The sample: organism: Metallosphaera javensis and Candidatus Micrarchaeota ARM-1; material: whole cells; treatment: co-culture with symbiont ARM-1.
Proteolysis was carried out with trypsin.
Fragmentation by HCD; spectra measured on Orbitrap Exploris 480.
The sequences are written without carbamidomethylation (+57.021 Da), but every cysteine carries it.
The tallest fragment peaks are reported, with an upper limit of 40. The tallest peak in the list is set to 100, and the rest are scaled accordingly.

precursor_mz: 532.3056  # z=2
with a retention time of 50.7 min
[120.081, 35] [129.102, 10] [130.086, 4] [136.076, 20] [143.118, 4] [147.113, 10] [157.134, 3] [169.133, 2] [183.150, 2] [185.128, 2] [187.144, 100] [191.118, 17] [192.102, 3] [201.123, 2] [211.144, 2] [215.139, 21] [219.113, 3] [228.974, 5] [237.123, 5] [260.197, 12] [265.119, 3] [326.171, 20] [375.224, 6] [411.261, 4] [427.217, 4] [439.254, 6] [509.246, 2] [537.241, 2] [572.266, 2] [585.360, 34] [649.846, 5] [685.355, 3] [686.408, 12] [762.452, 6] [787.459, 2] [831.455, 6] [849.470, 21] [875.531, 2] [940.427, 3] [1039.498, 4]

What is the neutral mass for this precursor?
Neutral mass = 2 × (m/z − 1.00728) = 1062.597 Da.

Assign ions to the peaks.
147.113 is y1, 260.197 is y2, 375.224 is y3, 585.360 is y5, 686.408 is y6, 849.470 is y7, 215.139 is b2, 129.102 is y1-H2O, 130.086 is y1-NH3, 831.455 is y7-H2O, 187.144 is a2, 183.150 is int(PL-CO), 211.144 is int(PL), 237.123 is int(YT-CO), 265.119 is int(YT), 326.171 is int(PLD), 427.217 is int(TPLD), 439.254 is int(PLDL), 136.076 is imm. Y

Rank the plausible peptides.
TLYTPLDLK (prob. 99%)

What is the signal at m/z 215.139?
m/z 215.139 is assigned as b2, that is, the first 2 residues (TL), charge 1+.

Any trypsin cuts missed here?
Count: 0.

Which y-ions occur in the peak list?
y1, y2, y3, y5, y6 and y7.